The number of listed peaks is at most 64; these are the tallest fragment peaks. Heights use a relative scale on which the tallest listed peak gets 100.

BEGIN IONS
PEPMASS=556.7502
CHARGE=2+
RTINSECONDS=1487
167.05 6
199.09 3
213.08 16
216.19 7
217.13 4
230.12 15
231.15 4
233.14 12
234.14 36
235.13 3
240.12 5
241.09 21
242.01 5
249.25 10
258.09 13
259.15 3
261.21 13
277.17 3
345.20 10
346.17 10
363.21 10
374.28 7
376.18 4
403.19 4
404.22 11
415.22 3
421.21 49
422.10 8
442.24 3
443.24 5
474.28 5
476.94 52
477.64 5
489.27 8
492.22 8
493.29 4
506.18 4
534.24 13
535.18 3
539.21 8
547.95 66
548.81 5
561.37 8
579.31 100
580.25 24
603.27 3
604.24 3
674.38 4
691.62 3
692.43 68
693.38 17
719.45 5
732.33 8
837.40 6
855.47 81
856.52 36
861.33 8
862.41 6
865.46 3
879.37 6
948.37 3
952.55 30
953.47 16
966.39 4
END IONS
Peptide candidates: {"C[+57.0215]PYISEESK": "99%"}
Modifications: carbamidomethylation on C1
Elemental formula: C47H73N11O18S
Calculated monoisotopic mass: 1111.4856 Da
Backbone bonds with an ion: 8 of 8
Neutral mass: 1111.486 Da
Order not shown by the fragments: none
Marked peaks: y2 (234.14), y3 (363.21), y4 (492.22), y5 (579.31), y6 (692.43), y7 (855.47), y8 (952.55), y8(2+) (476.94), b2 (258.09), b3 (421.21), b4 (534.24), b7 (879.37), b8 (966.39), y2-18 (216.19), y3-18 (345.20), y3-17 (346.17), y4-18 (474.28), y5-18 (561.37), y6-18 (674.38), y7-18 (837.40), b2-18 (240.12), b2-17 (241.09), b3-18 (403.19), b5-18 (603.27), b6-18 (732.33), b7-18 (861.33), b8-18 (948.37), a2 (230.12), parent-18(2+) (547.95), b3 isotope (422.10), b4 isotope (535.18), y5 isotope (580.25), y6 isotope (693.38), y7 isotope (856.52), y8 isotope (953.47)

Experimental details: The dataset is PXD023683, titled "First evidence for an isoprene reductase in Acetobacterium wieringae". Sample conditions: organism: enrichment culture (Acetobacterium wieringae and Comamonas sp.); material: cells; medium: H2/bicarbonate minimal medium; treatment: isoprene; time: 10 days. Digestion: trypsin. Acquisition details: instrument Orbitrap Fusion Lumos, fragmentation HCD. Low-resolution MS/MS; allow 0.5 m/z on fragment masses.